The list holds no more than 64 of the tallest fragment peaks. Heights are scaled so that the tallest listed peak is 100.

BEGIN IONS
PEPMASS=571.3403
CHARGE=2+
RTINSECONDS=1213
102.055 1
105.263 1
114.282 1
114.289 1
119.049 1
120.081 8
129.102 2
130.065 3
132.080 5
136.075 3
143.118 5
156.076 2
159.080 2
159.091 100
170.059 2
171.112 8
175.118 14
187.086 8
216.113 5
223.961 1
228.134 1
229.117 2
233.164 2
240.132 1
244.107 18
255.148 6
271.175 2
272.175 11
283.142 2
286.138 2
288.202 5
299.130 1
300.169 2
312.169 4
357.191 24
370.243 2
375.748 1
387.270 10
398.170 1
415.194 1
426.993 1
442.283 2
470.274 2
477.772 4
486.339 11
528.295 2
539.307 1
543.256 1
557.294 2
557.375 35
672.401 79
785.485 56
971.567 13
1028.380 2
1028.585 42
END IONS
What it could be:
#1 IGWLDAVVLR - 0.99
Modifications: none; Theoretical neutral mass: 1140.6655 Da; Mass error: +0.5 ppm; Intensity explained: 87%; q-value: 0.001; Source protein: Adenylosuccinate synthetase (purA, P21900); Location: 306-315; Species: Dictyostelium discoideum; Order not shown by the fragments: none
Explained peaks:
| m/z | ion |
|---|---|
| 143.118 | a2+ |
| 159.091 | imm(W) |
| 171.112 | b2+ |
| 175.118 | y1+ |
| 216.113 | int GW-CO |
| 229.117 | int LD |
| 244.107 | int GW |
| 271.175 | y2-NH3+ |
| 272.175 | int WL-CO |
| 286.138 | int DAV |
| 288.202 | y2+ |
| 300.169 | int WL |
| 357.191 | b3+ |
| 370.243 | y3-NH3+ |
| 387.270 | y3+ |
| 415.194 | int WLD |
| 442.283 | a4+ |
| 470.274 | b4+ |
| 477.772 | y8-NH3++ |
| 486.339 | y4+ |
| 557.375 | y5+ |
| 672.401 | y6+ |
| 785.485 | y7+ |
| 971.567 | y8+ |
| 1028.585 | y9+ |

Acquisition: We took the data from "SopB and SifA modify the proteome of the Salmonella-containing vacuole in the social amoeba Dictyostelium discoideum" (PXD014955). The study's record names Dictyostelium discoideum and Salmonella enterica subsp. enterica serovar Typhimurium str. 14028S. Sample conditions: fraction: gel slice 6. Peptides were generated by digestion with trypsin. Spectra from Q Exactive, fragmentation method HCD.